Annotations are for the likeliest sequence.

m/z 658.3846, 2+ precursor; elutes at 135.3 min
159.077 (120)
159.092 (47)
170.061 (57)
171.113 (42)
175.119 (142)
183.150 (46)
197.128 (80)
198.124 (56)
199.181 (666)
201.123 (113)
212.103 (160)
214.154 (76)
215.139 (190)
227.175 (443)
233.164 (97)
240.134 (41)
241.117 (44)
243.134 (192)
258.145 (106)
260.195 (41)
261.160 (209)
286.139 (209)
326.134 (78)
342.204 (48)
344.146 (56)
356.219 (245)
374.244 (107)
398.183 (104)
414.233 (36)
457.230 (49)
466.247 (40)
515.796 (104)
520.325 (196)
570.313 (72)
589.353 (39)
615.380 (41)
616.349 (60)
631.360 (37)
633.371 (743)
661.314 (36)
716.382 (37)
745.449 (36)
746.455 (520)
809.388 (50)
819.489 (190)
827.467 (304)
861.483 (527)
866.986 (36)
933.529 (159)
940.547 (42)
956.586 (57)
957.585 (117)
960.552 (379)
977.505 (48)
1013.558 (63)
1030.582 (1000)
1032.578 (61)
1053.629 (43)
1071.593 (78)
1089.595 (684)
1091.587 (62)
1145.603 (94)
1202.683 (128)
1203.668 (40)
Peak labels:
175.119 → y1
199.181 → a2
215.139 → int(LE-CO)
227.175 → b2
243.134 → int(LE)
326.134 → int(EVD-H2O)
342.204 → int(LEV)
344.146 → int(EVD)
356.219 → b3
457.230 → int(LEVD)
570.313 → b5
616.349 → y5-NH3
633.371 → y5
746.455 → y6
861.483 → y7
960.552 → y8
1071.593 → y9-H2O
1089.595 → y9
1202.683 → y10
Best match: ILEVDIPTFLR (99%)
Modifications: none
Elemental formula: C62H102N14O17
Monoisotopic mass: 1314.7547 Da
Protein: HDOD domain-containing protein (aq_478, O66775)
Location: 326-336
Measured neutral mass: 1314.755 Da
Stretches of unproven order: P7-L10
Another precursor seems to contribute: IFIIPVEDVIR, 2+, precursor 657.39. Ions: b2 261.160, b3 374.244, y7 827.467, y8 940.547, y9 1053.629

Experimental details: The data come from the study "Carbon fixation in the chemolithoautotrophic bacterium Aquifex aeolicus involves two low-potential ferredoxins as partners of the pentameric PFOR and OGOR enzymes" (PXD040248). The material is from Aquifex aeolicus. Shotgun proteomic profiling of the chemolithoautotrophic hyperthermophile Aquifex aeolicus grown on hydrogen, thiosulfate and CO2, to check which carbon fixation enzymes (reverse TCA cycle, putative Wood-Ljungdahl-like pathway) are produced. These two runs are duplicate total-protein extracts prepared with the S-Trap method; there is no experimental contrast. Conditions of this sample: strain: VF5; material: cells; medium: SME mineral medium with H2/CO2 and thiosulfate; time: late exponential phase; extract: soluble fraction. Digestion was done with trypsin. How were the spectra acquired? On Q Exactive, using HCD.